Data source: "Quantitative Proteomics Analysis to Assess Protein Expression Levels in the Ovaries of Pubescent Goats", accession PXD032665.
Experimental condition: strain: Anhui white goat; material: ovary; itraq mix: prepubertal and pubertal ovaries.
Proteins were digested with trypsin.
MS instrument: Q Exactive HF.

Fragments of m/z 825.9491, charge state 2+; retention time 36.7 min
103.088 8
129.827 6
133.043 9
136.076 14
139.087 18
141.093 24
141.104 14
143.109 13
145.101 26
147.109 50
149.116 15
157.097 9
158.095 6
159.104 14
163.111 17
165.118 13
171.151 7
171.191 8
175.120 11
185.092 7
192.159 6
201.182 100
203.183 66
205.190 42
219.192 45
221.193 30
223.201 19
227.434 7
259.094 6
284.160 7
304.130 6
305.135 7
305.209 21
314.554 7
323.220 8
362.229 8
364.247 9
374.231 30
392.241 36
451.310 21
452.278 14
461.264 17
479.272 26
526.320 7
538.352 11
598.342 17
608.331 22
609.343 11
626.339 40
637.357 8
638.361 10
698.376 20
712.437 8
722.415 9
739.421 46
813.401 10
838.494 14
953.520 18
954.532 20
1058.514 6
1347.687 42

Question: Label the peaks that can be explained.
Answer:
739.421  b4
626.339  b3
392.241  b1
479.272  b2
608.331  b3-H2O
451.310  y1
305.209  tag ion
698.376  y3
953.520  b6
461.264  b2-H2O
598.342  a3
838.494  b5
538.352  y2
813.401  y4
133.043  Imm-C(cam)
364.247  a1

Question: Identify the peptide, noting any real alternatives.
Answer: (itraq8)-SSFLVDC(cam)SK(itraq8) - confident

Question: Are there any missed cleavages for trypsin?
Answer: No site was missed.

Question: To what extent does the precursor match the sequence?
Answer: Theory gives m/z 825.9527; the error is then -4.3 ppm.